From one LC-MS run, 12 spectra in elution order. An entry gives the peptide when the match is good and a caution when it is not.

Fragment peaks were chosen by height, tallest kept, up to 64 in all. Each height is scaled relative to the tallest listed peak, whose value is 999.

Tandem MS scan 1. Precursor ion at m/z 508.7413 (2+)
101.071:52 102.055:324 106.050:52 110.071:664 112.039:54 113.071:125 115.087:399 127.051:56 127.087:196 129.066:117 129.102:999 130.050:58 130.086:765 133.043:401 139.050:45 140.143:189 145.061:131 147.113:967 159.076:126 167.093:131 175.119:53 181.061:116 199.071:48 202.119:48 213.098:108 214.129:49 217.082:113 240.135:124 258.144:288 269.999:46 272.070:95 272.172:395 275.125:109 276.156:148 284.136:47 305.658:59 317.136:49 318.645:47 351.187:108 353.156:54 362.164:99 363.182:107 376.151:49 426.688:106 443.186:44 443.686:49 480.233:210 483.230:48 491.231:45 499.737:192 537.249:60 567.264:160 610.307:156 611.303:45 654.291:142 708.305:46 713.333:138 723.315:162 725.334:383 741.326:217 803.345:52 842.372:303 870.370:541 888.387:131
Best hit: (cam)-RHESSSEK
How sure: probable
Assignments:
101.071 52 unassigned
102.055 324 imm(E)
106.050 52 unassigned
110.071 664 imm(H)
112.039 54 unassigned
113.071 125 unassigned
115.087 399 unassigned
127.051 56 unassigned
127.087 196 unassigned
129.066 117 unassigned
129.102 999 y1-H2O
130.050 58 unassigned
130.086 765 y1-NH3
133.043 401 unassigned
139.050 45 unassigned
140.143 189 unassigned
145.061 131 unassigned
147.113 967 y1
159.076 126 unassigned
167.093 131 unassigned
175.119 53 unassigned
181.061 116 unassigned
199.071 48 internal ES-H2O
202.119 48 unassigned
213.098 108 unassigned
214.129 49 b1
217.082 113 internal ES
240.135 124 unassigned
258.144 288 y2-H2O
269.999 46 unassigned
272.070 95 unassigned
272.172 395 unassigned
275.125 109 b4-H2O^2
276.156 148 y2
284.136 47 b4^2
305.658 59 unassigned
317.136 49 unassigned
318.645 47 b5-H2O^2
351.187 108 b2
353.156 54 unassigned
362.164 99 b6-H2O^2
363.182 107 y3
376.151 49 unassigned
426.688 106 b7-H2O^2
443.186 44 unassigned
443.686 49 unassigned
480.233 210 b3
483.230 48 unassigned
491.231 45 unassigned
499.737 192 prec-H2O^2
537.249 60 y5
567.264 160 b4
610.307 156 unassigned
611.303 45 unassigned
654.291 142 b5
708.305 46 unassigned
713.333 138 a6
723.315 162 b6-H2O
725.334 383 unassigned
741.326 217 b6
803.345 52 y7
842.372 303 a7
870.370 541 b7
888.387 131 unassigned

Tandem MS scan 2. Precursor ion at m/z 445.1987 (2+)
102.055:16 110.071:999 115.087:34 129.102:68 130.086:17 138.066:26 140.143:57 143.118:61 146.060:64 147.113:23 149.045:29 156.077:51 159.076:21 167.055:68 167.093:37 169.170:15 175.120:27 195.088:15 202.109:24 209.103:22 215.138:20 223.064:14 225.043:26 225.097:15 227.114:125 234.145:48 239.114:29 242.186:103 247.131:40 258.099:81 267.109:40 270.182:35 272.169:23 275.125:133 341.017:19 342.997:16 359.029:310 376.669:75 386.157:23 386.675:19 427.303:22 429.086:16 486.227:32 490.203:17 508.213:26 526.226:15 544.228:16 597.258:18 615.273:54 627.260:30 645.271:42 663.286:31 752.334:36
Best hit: HHEASTHA
How sure: secure
Assignments:
102.055 16 imm(E)
110.071 999 imm(H)
115.087 34 unassigned
129.102 68 unassigned
130.086 17 unassigned
138.066 26 unassigned
140.143 57 unassigned
143.118 61 unassigned
146.060 64 unassigned
147.113 23 unassigned
149.045 29 unassigned
156.077 51 unassigned
159.076 21 internal AS
167.055 68 unassigned
167.093 37 unassigned
169.170 15 unassigned
175.120 27 unassigned
195.088 15 unassigned
202.109 24 unassigned
209.103 22 y2-H2O
215.138 20 unassigned
223.064 14 unassigned
225.043 26 unassigned
225.097 15 unassigned
227.114 125 y2
234.145 48 unassigned
239.114 29 internal TH
242.186 103 unassigned
247.131 40 a2
258.099 81 unassigned
267.109 40 internal HE
270.182 35 unassigned
272.169 23 unassigned
275.125 133 b2
341.017 19 unassigned
342.997 16 unassigned
359.029 310 unassigned
376.669 75 y7^2
386.157 23 b3-H2O
386.675 19 unassigned
427.303 22 unassigned
429.086 16 unassigned
486.227 32 y5
490.203 17 unassigned
508.213 26 unassigned
526.226 15 unassigned
544.228 16 b5-H2O
597.258 18 y6-H2O
615.273 54 y6
627.260 30 unassigned
645.271 42 b6-H2O
663.286 31 b6
752.334 36 y7

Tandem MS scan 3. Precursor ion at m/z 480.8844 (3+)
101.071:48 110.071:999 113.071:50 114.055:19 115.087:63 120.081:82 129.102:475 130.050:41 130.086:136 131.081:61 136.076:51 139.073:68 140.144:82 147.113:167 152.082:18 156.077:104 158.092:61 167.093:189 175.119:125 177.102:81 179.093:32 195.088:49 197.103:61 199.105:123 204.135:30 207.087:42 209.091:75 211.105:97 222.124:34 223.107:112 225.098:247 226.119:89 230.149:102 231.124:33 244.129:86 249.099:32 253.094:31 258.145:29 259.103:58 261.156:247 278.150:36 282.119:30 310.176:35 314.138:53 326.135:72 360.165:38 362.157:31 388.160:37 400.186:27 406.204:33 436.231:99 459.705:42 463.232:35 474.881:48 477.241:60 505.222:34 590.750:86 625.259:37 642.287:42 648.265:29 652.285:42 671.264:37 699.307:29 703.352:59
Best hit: HSHH(cam)DKHEDNK
How sure: uncertain
Could also be: HSHHD(cam)KHEDNK - outside chance; (cam)-HSHHDKHEDNK - outside chance
Assignments, taking the likeliest candidate:
101.071 48 unassigned
110.071 999 imm(H)
113.071 50 unassigned
114.055 19 unassigned
115.087 63 unassigned
120.081 82 unassigned
129.102 475 y1-H2O
130.050 41 unassigned
130.086 136 y1-NH3
131.081 61 y2^2
136.076 51 unassigned
139.073 68 unassigned
140.144 82 unassigned
147.113 167 y1
152.082 18 unassigned
156.077 104 unassigned
158.092 61 unassigned
167.093 189 unassigned
175.119 125 unassigned
177.102 81 unassigned
179.093 32 unassigned
195.088 49 unassigned
197.103 61 a2
199.105 123 unassigned
204.135 30 unassigned
207.087 42 b2-H2O
209.091 75 unassigned
211.105 97 unassigned
222.124 34 unassigned
223.107 112 unassigned
225.098 247 b2
226.119 89 unassigned
230.149 102 unassigned
231.124 33 unassigned
244.129 86 y2-NH3
249.099 32 unassigned
253.094 31 unassigned
258.145 29 unassigned
259.103 58 unassigned
261.156 247 y2
278.150 36 unassigned
282.119 30 unassigned
310.176 35 unassigned
314.138 53 unassigned
326.135 72 unassigned
360.165 38 unassigned
362.157 31 b3
388.160 37 unassigned
400.186 27 b6^2
406.204 33 unassigned
436.231 99 unassigned
459.705 42 b7-H2O^2
463.232 35 unassigned
474.881 48 prec-H2O^3
477.241 60 unassigned
505.222 34 y4
590.750 86 b9^2
625.259 37 y5-NH3
642.287 42 y5
648.265 29 unassigned
652.285 42 y10^2
671.264 37 b5
699.307 29 unassigned
703.352 59 unassigned

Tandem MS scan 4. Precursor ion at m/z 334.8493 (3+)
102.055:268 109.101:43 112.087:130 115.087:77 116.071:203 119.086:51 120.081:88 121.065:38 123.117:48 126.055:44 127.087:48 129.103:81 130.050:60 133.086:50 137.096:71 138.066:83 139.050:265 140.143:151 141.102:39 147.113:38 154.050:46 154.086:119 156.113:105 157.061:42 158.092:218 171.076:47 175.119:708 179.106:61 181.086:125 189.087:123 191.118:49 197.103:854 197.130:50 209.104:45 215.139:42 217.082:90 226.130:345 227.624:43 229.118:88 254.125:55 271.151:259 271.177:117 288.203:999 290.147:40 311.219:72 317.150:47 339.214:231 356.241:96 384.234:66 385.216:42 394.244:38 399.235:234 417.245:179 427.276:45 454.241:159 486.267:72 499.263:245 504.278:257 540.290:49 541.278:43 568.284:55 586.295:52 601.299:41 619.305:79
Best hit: (cam)-GRLDSELR
How sure: favoured
Assignments:
102.055 268 imm(E)
109.101 43 unassigned
112.087 130 imm(R-NH3)
115.087 77 unassigned
116.071 203 unassigned
119.086 51 unassigned
120.081 88 unassigned
121.065 38 unassigned
123.117 48 unassigned
126.055 44 unassigned
127.087 48 unassigned
129.103 81 unassigned
130.050 60 unassigned
133.086 50 unassigned
137.096 71 unassigned
138.066 83 unassigned
139.050 265 unassigned
140.143 151 unassigned
141.102 39 unassigned
147.113 38 unassigned
154.050 46 unassigned
154.086 119 unassigned
156.113 105 unassigned
157.061 42 unassigned
158.092 218 y1-NH3
171.076 47 unassigned
175.119 708 y1
179.106 61 unassigned
181.086 125 unassigned
189.087 123 internal SE-CO
191.118 49 unassigned
197.103 854 unassigned
197.130 50 unassigned
209.104 45 unassigned
215.139 42 unassigned
217.082 90 internal SE
226.130 345 unassigned
227.624 43 unassigned
229.118 88 internal LD
254.125 55 b2-NH3
271.151 259 b2
271.177 117 y2-NH3
288.203 999 y2
290.147 40 unassigned
311.219 72 unassigned
317.150 47 unassigned
339.214 231 unassigned
356.241 96 a3
384.234 66 b3
385.216 42 unassigned
394.244 38 unassigned
399.235 234 y3-H2O
417.245 179 y3
427.276 45 unassigned
454.241 159 unassigned
486.267 72 y4-H2O
499.263 245 b4
504.278 257 y4
540.290 49 unassigned
541.278 43 unassigned
568.284 55 b5-H2O
586.295 52 b5
601.299 41 y5-H2O
619.305 79 y5

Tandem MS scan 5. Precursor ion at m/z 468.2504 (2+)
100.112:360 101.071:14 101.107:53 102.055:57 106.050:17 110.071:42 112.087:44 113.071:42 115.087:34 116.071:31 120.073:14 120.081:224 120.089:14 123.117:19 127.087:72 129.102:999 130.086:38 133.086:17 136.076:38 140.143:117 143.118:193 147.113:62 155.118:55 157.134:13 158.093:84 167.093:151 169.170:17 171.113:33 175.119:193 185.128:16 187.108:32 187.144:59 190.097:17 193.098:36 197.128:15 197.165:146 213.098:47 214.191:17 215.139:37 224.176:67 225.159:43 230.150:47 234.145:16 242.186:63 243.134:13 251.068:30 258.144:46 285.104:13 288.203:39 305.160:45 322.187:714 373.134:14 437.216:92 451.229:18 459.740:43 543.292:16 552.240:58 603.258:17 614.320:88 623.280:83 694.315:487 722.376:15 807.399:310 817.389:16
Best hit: KLAADDFR
How sure: secure
Assignments:
100.112 360 unassigned
101.071 14 unassigned
101.107 53 a1
102.055 57 unassigned
106.050 17 unassigned
110.071 42 unassigned
112.087 44 imm(R-NH3)
113.071 42 unassigned
115.087 34 unassigned
116.071 31 unassigned
120.073 14 unassigned
120.081 224 imm(F)
120.089 14 unassigned
123.117 19 unassigned
127.087 72 unassigned
129.102 999 unassigned
130.086 38 unassigned
133.086 17 unassigned
136.076 38 unassigned
140.143 117 unassigned
143.118 193 unassigned
147.113 62 unassigned
155.118 55 unassigned
157.134 13 internal LA-CO
158.093 84 y1-NH3
167.093 151 unassigned
169.170 17 unassigned
171.113 33 unassigned
175.119 193 y1
185.128 16 internal LA
187.108 32 unassigned
187.144 59 unassigned
190.097 17 unassigned
193.098 36 unassigned
197.128 15 unassigned
197.165 146 unassigned
213.098 47 unassigned
214.191 17 a2
215.139 37 unassigned
224.176 67 b2-H2O
225.159 43 b2-NH3
230.150 47 unassigned
234.145 16 unassigned
242.186 63 b2
243.134 13 unassigned
251.068 30 unassigned
258.144 46 unassigned
285.104 13 unassigned
288.203 39 unassigned
305.160 45 y2-NH3
322.187 714 y2
373.134 14 internal AADD
437.216 92 y3
451.229 18 unassigned
459.740 43 prec-NH3^2
543.292 16 unassigned
552.240 58 y4
603.258 17 unassigned
614.320 88 b6
623.280 83 y5
694.315 487 y6
722.376 15 unassigned
807.399 310 y7
817.389 16 unassigned

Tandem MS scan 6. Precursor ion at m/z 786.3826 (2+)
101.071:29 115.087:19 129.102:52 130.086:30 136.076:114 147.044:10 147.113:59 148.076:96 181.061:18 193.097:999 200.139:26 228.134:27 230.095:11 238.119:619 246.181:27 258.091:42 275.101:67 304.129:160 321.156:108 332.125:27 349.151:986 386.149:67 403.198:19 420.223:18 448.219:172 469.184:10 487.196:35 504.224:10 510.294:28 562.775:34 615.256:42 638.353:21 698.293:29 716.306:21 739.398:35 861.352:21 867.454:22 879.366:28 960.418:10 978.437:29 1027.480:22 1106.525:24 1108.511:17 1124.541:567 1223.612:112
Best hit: (cam)-YQVPC(cam)QTQTYVK
How sure: favoured
Assignments:
101.071 29 imm(Q)
115.087 19 unassigned
129.102 52 y1-H2O
130.086 30 y1-NH3
136.076 114 imm(Y)
147.044 10 unassigned
147.113 59 y1
148.076 96 unassigned
181.061 18 unassigned
193.097 999 a1
200.139 26 internal QV-CO
228.134 27 internal QV
230.095 11 internal PC(cam)-CO
238.119 619 unassigned
246.181 27 y2
258.091 42 internal PC(cam)
275.101 67 unassigned
304.129 160 unassigned
321.156 108 a2
332.125 27 b2-NH3
349.151 986 b2
386.149 67 internal PC(cam)Q
403.198 19 unassigned
420.223 18 a3
448.219 172 b3
469.184 10 unassigned
487.196 35 internal PC(cam)QT
504.224 10 unassigned
510.294 28 y4
562.775 34 y9^2
615.256 42 internal PC(cam)QTQ
638.353 21 y5
698.293 29 unassigned
716.306 21 internal PC(cam)QTQT
739.398 35 y6
861.352 21 unassigned
867.454 22 y7
879.366 28 unassigned
960.418 10 unassigned
978.437 29 unassigned
1027.480 22 y8
1106.525 24 y9-H2O
1108.511 17 unassigned
1124.541 567 y9
1223.612 112 y10

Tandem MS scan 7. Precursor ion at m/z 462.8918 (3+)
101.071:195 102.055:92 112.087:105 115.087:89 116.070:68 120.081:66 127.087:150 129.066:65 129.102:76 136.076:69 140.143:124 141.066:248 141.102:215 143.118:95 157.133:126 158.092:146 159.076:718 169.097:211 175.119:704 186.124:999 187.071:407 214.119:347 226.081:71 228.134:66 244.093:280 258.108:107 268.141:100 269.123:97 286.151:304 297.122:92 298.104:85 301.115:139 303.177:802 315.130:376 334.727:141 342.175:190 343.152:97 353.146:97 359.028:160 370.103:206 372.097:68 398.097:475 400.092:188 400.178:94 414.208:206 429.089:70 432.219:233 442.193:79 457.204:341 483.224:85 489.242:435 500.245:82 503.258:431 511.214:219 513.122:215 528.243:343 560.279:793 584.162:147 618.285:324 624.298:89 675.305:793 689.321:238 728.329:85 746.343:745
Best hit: NVQDAIAD(cam)AEQR
How sure: uncertain
Could also be: NVQDAIADAE(cam)QR - outside chance
Assignments, taking the likeliest candidate:
101.071 195 imm(Q)
102.055 92 imm(E)
112.087 105 imm(R-NH3)
115.087 89 unassigned
116.070 68 unassigned
120.081 66 unassigned
127.087 150 unassigned
129.066 65 unassigned
129.102 76 unassigned
136.076 69 unassigned
140.143 124 unassigned
141.066 248 unassigned
141.102 215 unassigned
143.118 95 unassigned
157.133 126 unassigned
158.092 146 y1-NH3
159.076 718 internal DA-CO
169.097 211 unassigned
175.119 704 y1
186.124 999 a2
187.071 407 internal DA
214.119 347 b2
226.081 71 unassigned
228.134 66 internal VQ
244.093 280 internal QD
258.108 107 internal EQ
268.141 100 unassigned
269.123 97 unassigned
286.151 304 y2-NH3
297.122 92 unassigned
298.104 85 unassigned
301.115 139 unassigned
303.177 802 y2
315.130 376 internal QDA
334.727 141 unassigned
342.175 190 b3
343.152 97 unassigned
353.146 97 unassigned
359.028 160 unassigned
370.103 206 unassigned
372.097 68 unassigned
398.097 475 unassigned
400.092 188 unassigned
400.178 94 unassigned
414.208 206 y3-H2O
429.089 70 unassigned
432.219 233 y3
442.193 79 unassigned
457.204 341 b4
483.224 85 unassigned
489.242 435 unassigned
500.245 82 a5
503.258 431 y4
511.214 219 b5-NH3
513.122 215 unassigned
528.243 343 b5
560.279 793 unassigned
584.162 147 unassigned
618.285 324 unassigned
624.298 89 b6-NH3
675.305 793 y5
689.321 238 unassigned
728.329 85 y6-H2O
746.343 745 y6

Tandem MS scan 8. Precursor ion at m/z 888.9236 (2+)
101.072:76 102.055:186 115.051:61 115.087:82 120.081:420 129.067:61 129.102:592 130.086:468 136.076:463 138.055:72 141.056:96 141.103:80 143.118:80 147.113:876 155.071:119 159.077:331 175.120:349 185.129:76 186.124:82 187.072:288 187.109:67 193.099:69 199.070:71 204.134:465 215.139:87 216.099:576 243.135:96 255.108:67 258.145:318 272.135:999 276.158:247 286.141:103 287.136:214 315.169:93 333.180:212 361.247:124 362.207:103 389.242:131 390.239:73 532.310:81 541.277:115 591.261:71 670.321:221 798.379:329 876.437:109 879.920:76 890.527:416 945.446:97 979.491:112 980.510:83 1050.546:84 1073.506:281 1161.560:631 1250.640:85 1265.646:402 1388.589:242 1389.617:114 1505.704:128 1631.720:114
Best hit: RDPTAEQFQE(cam)ELEK
How sure: outside chance
Could also be: RDPTAEQFQEE(cam)LEK - outside chance
Assignments, taking the likeliest candidate:
101.072 76 imm(Q)
102.055 186 imm(E)
115.051 61 unassigned
115.087 82 unassigned
120.081 420 imm(F)
129.067 61 unassigned
129.102 592 y1-H2O
130.086 468 y1-NH3
136.076 463 unassigned
138.055 72 unassigned
141.056 96 unassigned
141.103 80 unassigned
143.118 80 unassigned
147.113 876 y1
155.071 119 unassigned
159.077 331 unassigned
175.120 349 unassigned
185.129 76 unassigned
186.124 82 unassigned
187.072 288 unassigned
187.109 67 unassigned
193.099 69 unassigned
199.070 71 unassigned
204.134 465 unassigned
215.139 87 internal EL-CO
216.099 576 unassigned
243.135 96 internal EL
255.108 67 b2-NH3
258.145 318 y2-H2O
272.135 999 b2
276.158 247 y2
286.141 103 unassigned
287.136 214 unassigned
315.169 93 unassigned
333.180 212 unassigned
361.247 124 unassigned
362.207 103 unassigned
389.242 131 y3
390.239 73 unassigned
532.310 81 unassigned
541.277 115 b5
591.261 71 unassigned
670.321 221 b6
798.379 329 b7
876.437 109 unassigned
879.920 76 prec-H2O^2
890.527 416 unassigned
945.446 97 b8
979.491 112 y7
980.510 83 unassigned
1050.546 84 unassigned
1073.506 281 b9
1161.560 631 unassigned
1250.640 85 unassigned
1265.646 402 unassigned
1388.589 242 b11
1389.617 114 unassigned
1505.704 128 y12
1631.720 114 unassigned

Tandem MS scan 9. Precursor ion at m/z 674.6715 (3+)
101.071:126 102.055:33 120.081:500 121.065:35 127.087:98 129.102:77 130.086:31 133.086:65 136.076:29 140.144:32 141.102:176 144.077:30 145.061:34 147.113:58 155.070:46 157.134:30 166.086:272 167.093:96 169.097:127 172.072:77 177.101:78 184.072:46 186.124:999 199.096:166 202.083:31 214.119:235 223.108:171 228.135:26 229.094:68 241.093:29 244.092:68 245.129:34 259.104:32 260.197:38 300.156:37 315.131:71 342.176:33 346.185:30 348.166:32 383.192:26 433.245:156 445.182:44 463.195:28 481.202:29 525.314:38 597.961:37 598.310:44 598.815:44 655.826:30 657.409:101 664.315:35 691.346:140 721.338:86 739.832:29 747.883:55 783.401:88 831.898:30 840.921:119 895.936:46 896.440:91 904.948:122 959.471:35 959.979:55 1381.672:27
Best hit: NVQDAIADAEQRGEH(cam)ALK
How sure: favoured
Assignments:
101.071 126 imm(Q)
102.055 33 imm(E)
120.081 500 unassigned
121.065 35 unassigned
127.087 98 unassigned
129.102 77 y1-H2O
130.086 31 y1-NH3
133.086 65 unassigned
136.076 29 unassigned
140.144 32 unassigned
141.102 176 unassigned
144.077 30 unassigned
145.061 34 unassigned
147.113 58 y1
155.070 46 unassigned
157.134 30 unassigned
166.086 272 unassigned
167.093 96 unassigned
169.097 127 unassigned
172.072 77 unassigned
177.101 78 unassigned
184.072 46 unassigned
186.124 999 a2
199.096 166 unassigned
202.083 31 unassigned
214.119 235 b2
223.108 171 unassigned
228.135 26 unassigned
229.094 68 unassigned
241.093 29 unassigned
244.092 68 unassigned
245.129 34 unassigned
259.104 32 unassigned
260.197 38 y2
300.156 37 internal DAI
315.131 71 internal QDA
342.176 33 b3
346.185 30 unassigned
348.166 32 unassigned
383.192 26 unassigned
433.245 156 unassigned
445.182 44 unassigned
463.195 28 unassigned
481.202 29 unassigned
525.314 38 y4
597.961 37 unassigned
598.310 44 y10^2
598.815 44 y10^2+i
655.826 30 y11^2
657.409 101 unassigned
664.315 35 unassigned
691.346 140 y12^2
721.338 86 unassigned
739.832 29 unassigned
747.883 55 y13^2
783.401 88 y14^2
831.898 30 y15-H2O^2
840.921 119 y15^2
895.936 46 y16-H2O^2
896.440 91 y16-NH3^2
904.948 122 y16^2
959.471 35 unassigned
959.979 55 unassigned
1381.672 27 y12

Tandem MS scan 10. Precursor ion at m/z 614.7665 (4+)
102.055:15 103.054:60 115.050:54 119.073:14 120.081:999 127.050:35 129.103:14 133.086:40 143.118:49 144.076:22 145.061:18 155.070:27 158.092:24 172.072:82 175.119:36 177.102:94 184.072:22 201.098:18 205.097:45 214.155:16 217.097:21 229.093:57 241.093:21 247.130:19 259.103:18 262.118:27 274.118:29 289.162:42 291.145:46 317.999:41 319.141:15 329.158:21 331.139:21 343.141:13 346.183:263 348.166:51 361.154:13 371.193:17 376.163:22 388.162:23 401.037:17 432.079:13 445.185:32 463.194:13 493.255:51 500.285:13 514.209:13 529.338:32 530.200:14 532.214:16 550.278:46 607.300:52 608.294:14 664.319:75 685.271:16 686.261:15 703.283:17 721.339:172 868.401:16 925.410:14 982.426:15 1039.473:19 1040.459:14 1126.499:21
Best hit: (cam)-GGGFGGGSSFGGGSGFSGGGFGGGGFGGGR
How sure: favoured
Assignments:
102.055 15 unassigned
103.054 60 unassigned
115.050 54 b1
119.073 14 unassigned
120.081 999 imm(F)
127.050 35 internal GS-H2O
129.103 14 unassigned
133.086 40 unassigned
143.118 49 unassigned
144.076 22 a2
145.061 18 internal GS
155.070 27 unassigned
158.092 24 y1-NH3
172.072 82 b2
175.119 36 y1
177.102 94 internal GF-CO
184.072 22 unassigned
201.098 18 a3
205.097 45 internal GF
214.155 16 unassigned
217.097 21 unassigned
229.093 57 b3
241.093 21 unassigned
247.130 19 y5^2
259.103 18 internal GGGS
262.118 27 internal GGF
274.118 29 unassigned
289.162 42 y3
291.145 46 unassigned
317.999 41 unassigned
319.141 15 internal GGFG
329.158 21 y4-NH3
331.139 21 unassigned
343.141 13 unassigned
346.183 263 y4
348.166 51 a4
361.154 13 unassigned
371.193 17 unassigned
376.163 22 b4
388.162 23 unassigned
401.037 17 unassigned
432.079 13 unassigned
445.185 32 unassigned
463.194 13 unassigned
493.255 51 y5
500.285 13 unassigned
514.209 13 unassigned
529.338 32 unassigned
530.200 14 unassigned
532.214 16 unassigned
550.278 46 y6
607.300 52 y7
608.294 14 unassigned
664.319 75 y8
685.271 16 unassigned
686.261 15 unassigned
703.283 17 b9-H2O
721.339 172 y9
868.401 16 y10
925.410 14 unassigned
982.426 15 unassigned
1039.473 19 y13
1040.459 14 unassigned
1126.499 21 y14

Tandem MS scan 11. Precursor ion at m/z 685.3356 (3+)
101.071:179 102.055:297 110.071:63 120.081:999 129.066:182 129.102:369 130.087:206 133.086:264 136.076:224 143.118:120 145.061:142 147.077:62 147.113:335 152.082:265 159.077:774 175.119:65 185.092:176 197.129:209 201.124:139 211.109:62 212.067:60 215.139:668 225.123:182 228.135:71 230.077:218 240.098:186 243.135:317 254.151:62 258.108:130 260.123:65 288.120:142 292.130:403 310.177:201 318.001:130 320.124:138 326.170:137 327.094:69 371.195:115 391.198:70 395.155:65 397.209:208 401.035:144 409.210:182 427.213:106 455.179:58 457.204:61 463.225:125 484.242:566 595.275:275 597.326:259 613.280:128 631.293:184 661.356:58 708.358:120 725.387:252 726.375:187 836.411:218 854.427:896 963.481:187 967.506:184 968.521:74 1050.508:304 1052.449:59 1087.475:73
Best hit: ELTTE(cam)IDNNIEQISSYK
How sure: favoured
Assignments:
101.071 179 imm(Q)
102.055 297 a1
110.071 63 unassigned
120.081 999 unassigned
129.066 182 unassigned
129.102 369 y1-H2O
130.087 206 y1-NH3
133.086 264 unassigned
136.076 224 imm(Y)
143.118 120 unassigned
145.061 142 unassigned
147.077 62 y2-NH3^2
147.113 335 y1
152.082 265 unassigned
159.077 774 unassigned
175.119 65 unassigned
185.092 176 unassigned
197.129 209 unassigned
201.124 139 internal IS
211.109 62 unassigned
212.067 60 unassigned
215.139 668 a2
225.123 182 b2-H2O
228.135 71 internal NI
230.077 218 internal DN
240.098 186 internal EQ-H2O
243.135 317 b2
254.151 62 unassigned
258.108 130 internal EQ
260.123 65 internal TE(cam)-CO
288.120 142 internal TE(cam)
292.130 403 unassigned
310.177 201 y2
318.001 130 unassigned
320.124 138 unassigned
326.170 137 b3-H2O
327.094 69 unassigned
371.195 115 internal IEQ
391.198 70 unassigned
395.155 65 unassigned
397.209 208 y3
401.035 144 unassigned
409.210 182 unassigned
427.213 106 unassigned
455.179 58 unassigned
457.204 61 internal IDNN
463.225 125 unassigned
484.242 566 y4
595.275 275 unassigned
597.326 259 y5
613.280 128 b5-H2O
631.293 184 b5
661.356 58 unassigned
708.358 120 y6-NH3
725.387 252 y6
726.375 187 b6-H2O
836.411 218 y7-H2O
854.427 896 y7
963.481 187 unassigned
967.506 184 y8
968.521 74 unassigned
1050.508 304 unassigned
1052.449 59 unassigned
1087.475 73 unassigned

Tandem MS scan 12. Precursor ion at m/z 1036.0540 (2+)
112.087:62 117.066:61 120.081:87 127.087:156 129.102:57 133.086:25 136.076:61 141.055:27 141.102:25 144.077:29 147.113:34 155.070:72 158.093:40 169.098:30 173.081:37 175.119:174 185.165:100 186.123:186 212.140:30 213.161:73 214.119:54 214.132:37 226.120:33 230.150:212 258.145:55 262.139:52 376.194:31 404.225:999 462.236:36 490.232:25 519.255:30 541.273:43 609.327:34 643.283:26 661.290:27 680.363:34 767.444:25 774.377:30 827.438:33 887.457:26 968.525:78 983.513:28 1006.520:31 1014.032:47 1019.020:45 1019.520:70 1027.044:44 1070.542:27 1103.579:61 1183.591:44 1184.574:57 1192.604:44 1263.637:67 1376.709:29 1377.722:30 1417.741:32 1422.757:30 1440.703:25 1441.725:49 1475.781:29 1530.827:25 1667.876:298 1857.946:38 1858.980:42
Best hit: (cam)-RPTELLSNPQFIVDGATR
How sure: probable
Assignments:
112.087 62 imm(R-NH3)
117.066 61 unassigned
120.081 87 imm(F)
127.087 156 unassigned
129.102 57 unassigned
133.086 25 unassigned
136.076 61 unassigned
141.055 27 unassigned
141.102 25 unassigned
144.077 29 unassigned
147.113 34 unassigned
155.070 72 unassigned
158.093 40 y1-NH3
169.098 30 unassigned
173.081 37 unassigned
175.119 174 y1
185.165 100 internal IV-CO
186.123 186 unassigned
212.140 30 unassigned
213.161 73 internal IV
214.119 54 unassigned
214.132 37 b1
226.120 33 internal PQ
230.150 212 unassigned
258.145 55 unassigned
262.139 52 unassigned
376.194 31 unassigned
404.225 999 y4
462.236 36 unassigned
490.232 25 unassigned
519.255 30 y5
541.273 43 b4
609.327 34 y11^2
643.283 26 unassigned
661.290 27 unassigned
680.363 34 unassigned
767.444 25 b6
774.377 30 unassigned
827.438 33 unassigned
887.457 26 unassigned
968.525 78 b8
983.513 28 unassigned
1006.520 31 y9
1014.032 47 unassigned
1019.020 45 unassigned
1019.520 70 unassigned
1027.044 44 prec-H2O^2
1070.542 27 unassigned
1103.579 61 y10
1183.591 44 unassigned
1184.574 57 unassigned
1192.604 44 unassigned
1263.637 67 unassigned
1376.709 29 unassigned
1377.722 30 unassigned
1417.741 32 y13
1422.757 30 unassigned
1440.703 25 unassigned
1441.725 49 unassigned
1475.781 29 unassigned
1530.827 25 y14
1667.876 298 b14
1857.946 38 y17
1858.980 42 unassigned

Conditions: The sample was taken from Homo sapiens. Sample conditions: material: skin stratum corneum (tape strip); clinical group: normal skin. Cleaved with trypsin. The instrument was Q Exactive, and the fragmentation method was HCD.